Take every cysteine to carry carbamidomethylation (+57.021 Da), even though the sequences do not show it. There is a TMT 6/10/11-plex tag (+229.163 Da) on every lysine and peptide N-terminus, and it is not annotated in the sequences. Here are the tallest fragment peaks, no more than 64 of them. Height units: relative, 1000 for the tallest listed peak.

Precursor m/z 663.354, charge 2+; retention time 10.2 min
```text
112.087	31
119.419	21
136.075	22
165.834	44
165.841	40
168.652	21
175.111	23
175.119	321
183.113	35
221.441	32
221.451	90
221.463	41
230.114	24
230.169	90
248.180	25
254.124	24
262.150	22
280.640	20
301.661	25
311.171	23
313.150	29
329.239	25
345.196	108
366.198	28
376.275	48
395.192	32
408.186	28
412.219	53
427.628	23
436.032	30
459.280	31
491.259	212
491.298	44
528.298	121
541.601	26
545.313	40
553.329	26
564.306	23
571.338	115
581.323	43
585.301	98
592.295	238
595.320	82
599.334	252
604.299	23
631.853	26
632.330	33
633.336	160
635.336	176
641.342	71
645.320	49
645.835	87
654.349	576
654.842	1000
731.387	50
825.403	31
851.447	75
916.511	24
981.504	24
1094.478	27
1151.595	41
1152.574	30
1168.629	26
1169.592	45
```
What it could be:
1. DRTEGIYSR [good]
PTMs: only the fixed ones | Calculated mass: 1324.6938 Da | Intensity explained: 50% | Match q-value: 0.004 | Protein: Phenylacetate--CoA ligase (DQK91_10110, A0A6P1ZHX6) | Species: Oceanidesulfovibrio marinus | Observed mass: 1324.693 Da
Peak labels: 175.119 (y_1); 262.150 (y_2); 595.320 (y_5); 825.403 (y_7); 981.504 (y_8); 491.259 (y_8(2+)); 345.196 (b_1); 731.387 (b_4); 366.198 (b_4(2+)); 1151.595 (b_8); 408.186 (y_3-NH3); 654.349 (precursor-H2O(2+)); 654.842 (precursor-NH3(2+)); 112.087 (imm R-NH3); 136.075 (imm Y); 230.169 (cleaved tag)

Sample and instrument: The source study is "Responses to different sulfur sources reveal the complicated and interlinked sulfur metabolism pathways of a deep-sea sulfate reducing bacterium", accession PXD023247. The sample under study is from Oceanidesulfovibrio marinus. Experimental condition: run type: fraction series; strain: CS1; material: cells. The proteins underwent trypsin digestion. For these measurements the instrument was Q Exactive Plus and fragmentation was done by HCD.